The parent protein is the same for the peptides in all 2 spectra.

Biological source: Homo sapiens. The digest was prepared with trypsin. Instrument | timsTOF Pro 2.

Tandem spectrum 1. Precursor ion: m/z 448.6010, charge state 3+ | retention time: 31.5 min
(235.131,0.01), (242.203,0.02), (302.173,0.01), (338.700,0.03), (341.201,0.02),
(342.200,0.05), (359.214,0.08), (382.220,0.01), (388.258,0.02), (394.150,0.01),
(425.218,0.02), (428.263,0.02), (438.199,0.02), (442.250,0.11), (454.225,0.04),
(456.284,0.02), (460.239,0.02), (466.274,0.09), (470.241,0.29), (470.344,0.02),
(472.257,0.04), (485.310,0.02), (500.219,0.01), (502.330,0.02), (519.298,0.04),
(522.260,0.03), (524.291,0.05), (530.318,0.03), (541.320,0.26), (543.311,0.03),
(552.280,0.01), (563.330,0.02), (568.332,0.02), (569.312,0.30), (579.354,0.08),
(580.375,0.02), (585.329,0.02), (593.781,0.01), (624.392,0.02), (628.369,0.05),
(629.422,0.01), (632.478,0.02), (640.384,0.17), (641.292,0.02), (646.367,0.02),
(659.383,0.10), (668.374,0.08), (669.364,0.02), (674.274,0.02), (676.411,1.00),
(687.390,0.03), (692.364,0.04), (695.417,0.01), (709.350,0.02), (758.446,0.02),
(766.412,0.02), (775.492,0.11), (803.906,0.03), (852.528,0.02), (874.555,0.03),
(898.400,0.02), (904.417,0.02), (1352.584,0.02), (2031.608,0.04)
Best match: RGQQVVPLKYR
Estimated probability: 0.99
What each peak is:
(235.131,0.01) (?), (242.203,0.02) (?), (302.173,0.01) (?), (338.700,0.03) (?), (341.201,0.02) (?),
(342.200,0.05) (?), (359.214,0.08) (?), (382.220,0.01) (?), (388.258,0.02) (?), (394.150,0.01) (?),
(425.218,0.02) (?), (428.263,0.02) (?), (438.199,0.02) (?), (442.250,0.11) (a4), (454.225,0.04) (?),
(456.284,0.02) (?), (460.239,0.02) (?), (466.274,0.09) (y3), (470.241,0.29) (b4), (470.344,0.02) (?),
(472.257,0.04) (?), (485.310,0.02) (?), (500.219,0.01) (?), (502.330,0.02) (?), (519.298,0.04) (?),
(522.260,0.03) (?), (524.291,0.05) (?), (530.318,0.03) (?), (541.320,0.26) (a5), (543.311,0.03) (?),
(552.280,0.01) (b5-NH3), (563.330,0.02) (?), (568.332,0.02) (?), (569.312,0.30) (b5), (579.354,0.08) (y4),
(580.375,0.02) (?), (585.329,0.02) (b10^2), (593.781,0.01) (?), (624.392,0.02) (?), (628.369,0.05) (?),
(629.422,0.01) (?), (632.478,0.02) (?), (640.384,0.17) (a6), (641.292,0.02) (?), (646.367,0.02) (?),
(659.383,0.10) (y5-NH3), (668.374,0.08) (b6), (669.364,0.02) (?), (674.274,0.02) (?), (676.411,1.00) (y5),
(687.390,0.03) (?), (692.364,0.04) (?), (695.417,0.01) (?), (709.350,0.02) (?), (758.446,0.02) (y6-NH3),
(766.412,0.02) (?), (775.492,0.11) (y6), (803.906,0.03) (?), (852.528,0.02) (?), (874.555,0.03) (y7),
(898.400,0.02) (?), (904.417,0.02) (?), (1352.584,0.02) (?), (2031.608,0.04) (?)

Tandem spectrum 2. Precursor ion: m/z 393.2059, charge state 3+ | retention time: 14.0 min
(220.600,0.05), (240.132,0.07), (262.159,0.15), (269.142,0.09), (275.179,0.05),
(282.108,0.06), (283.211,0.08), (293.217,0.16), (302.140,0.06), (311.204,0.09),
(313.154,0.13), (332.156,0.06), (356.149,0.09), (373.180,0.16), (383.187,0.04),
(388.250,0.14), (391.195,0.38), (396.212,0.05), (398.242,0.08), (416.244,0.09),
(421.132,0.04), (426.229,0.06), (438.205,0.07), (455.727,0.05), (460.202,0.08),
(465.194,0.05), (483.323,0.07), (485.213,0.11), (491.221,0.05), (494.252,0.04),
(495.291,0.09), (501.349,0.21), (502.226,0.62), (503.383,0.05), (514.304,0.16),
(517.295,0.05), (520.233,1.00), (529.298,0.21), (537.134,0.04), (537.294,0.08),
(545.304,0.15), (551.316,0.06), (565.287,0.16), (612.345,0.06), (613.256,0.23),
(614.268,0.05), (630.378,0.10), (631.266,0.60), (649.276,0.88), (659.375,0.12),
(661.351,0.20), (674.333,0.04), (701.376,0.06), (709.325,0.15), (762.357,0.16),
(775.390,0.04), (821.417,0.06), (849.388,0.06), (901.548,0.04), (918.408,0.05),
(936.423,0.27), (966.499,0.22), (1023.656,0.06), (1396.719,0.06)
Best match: LKSSLEEESR
Estimated probability: 0.99
What each peak is:
(220.600,0.05) (?), (240.132,0.07) (?), (262.159,0.15) (?), (269.142,0.09) (?), (275.179,0.05) (?),
(282.108,0.06) (?), (283.211,0.08) (?), (293.217,0.16) (?), (302.140,0.06) (?), (311.204,0.09) (b3-H2O),
(313.154,0.13) (?), (332.156,0.06) (?), (356.149,0.09) (?), (373.180,0.16) (y3-H2O), (383.187,0.04) (?),
(388.250,0.14) (a4), (391.195,0.38) (y3), (396.212,0.05) (?), (398.242,0.08) (b4-H2O), (416.244,0.09) (b4),
(421.132,0.04) (?), (426.229,0.06) (?), (438.205,0.07) (?), (455.727,0.05) (?), (460.202,0.08) (y8-NH3^2),
(465.194,0.05) (?), (483.323,0.07) (?), (485.213,0.11) (?), (491.221,0.05) (?), (494.252,0.04) (?),
(495.291,0.09) (?), (501.349,0.21) (?), (502.226,0.62) (y4-H2O), (503.383,0.05) (?), (514.304,0.16) (?),
(517.295,0.05) (?), (520.233,1.00) (y4), (529.298,0.21) (?), (537.134,0.04) (?), (537.294,0.08) (?),
(545.304,0.15) (?), (551.316,0.06) (?), (565.287,0.16) (?), (612.345,0.06) (?), (613.256,0.23) (?),
(614.268,0.05) (?), (630.378,0.10) (?), (631.266,0.60) (y5-H2O), (649.276,0.88) (y5), (659.375,0.12) (?),
(661.351,0.20) (?), (674.333,0.04) (?), (701.376,0.06) (?), (709.325,0.15) (?), (762.357,0.16) (y6),
(775.390,0.04) (?), (821.417,0.06) (?), (849.388,0.06) (y7), (901.548,0.04) (?), (918.408,0.05) (y8-H2O),
(936.423,0.27) (y8), (966.499,0.22) (?), (1023.656,0.06) (?), (1396.719,0.06) (?)

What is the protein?
Periplakin (PPL, O60437).